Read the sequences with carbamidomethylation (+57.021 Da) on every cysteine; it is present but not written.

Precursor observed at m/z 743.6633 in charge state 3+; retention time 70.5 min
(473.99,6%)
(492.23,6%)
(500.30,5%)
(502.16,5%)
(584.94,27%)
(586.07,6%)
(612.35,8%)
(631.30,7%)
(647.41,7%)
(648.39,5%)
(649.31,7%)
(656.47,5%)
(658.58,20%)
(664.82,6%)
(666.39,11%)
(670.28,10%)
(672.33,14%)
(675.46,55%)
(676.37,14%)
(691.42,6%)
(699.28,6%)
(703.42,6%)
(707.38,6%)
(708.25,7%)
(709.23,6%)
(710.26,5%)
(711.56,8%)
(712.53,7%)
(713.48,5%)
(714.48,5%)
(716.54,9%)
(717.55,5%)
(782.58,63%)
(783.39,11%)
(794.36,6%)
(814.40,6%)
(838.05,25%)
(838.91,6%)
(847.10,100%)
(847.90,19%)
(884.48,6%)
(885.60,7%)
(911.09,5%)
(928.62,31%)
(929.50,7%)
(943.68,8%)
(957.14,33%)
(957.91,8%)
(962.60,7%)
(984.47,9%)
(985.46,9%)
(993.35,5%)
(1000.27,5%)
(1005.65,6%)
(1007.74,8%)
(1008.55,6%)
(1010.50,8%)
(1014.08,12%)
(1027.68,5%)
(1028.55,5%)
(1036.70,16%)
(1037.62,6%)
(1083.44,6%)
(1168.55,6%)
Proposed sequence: SDNGYEVDPEISEFFSTHR (prob. 0.99)
Elemental formula: C97H137N25O36; Monoisotopic mass: 2227.9658 Da; Precursor error: +1.0 ppm; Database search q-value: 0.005; Observed mass: 2227.968 Da; Peptide ends: one end was not made by the enzyme
Assigned peaks: y4 (500.30) | y5 (647.41) | b6 or y11-18(2+) (666.39) | y11(2+) (675.46) | y13(2+) (782.58) | y6 (794.36) | y14-18(2+) (838.05) | y14(2+) (847.10) | y15(2+) (928.62) | y16(2+) (957.14) | y8 (1010.50) | y17(2+) (1014.08)

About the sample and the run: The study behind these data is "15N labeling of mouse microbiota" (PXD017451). Experimental condition: organism: Mus musculus gut microbiota; material: stool; treatment: 15N-labelled diet; mixture: labelled sample plus unlabelled day 0 reference. Protein cleavage by trypsin. Run on LTQ Orbitrap Elite, fragmented with CID. Fragment masses are of low resolution, good to about 0.5 m/z.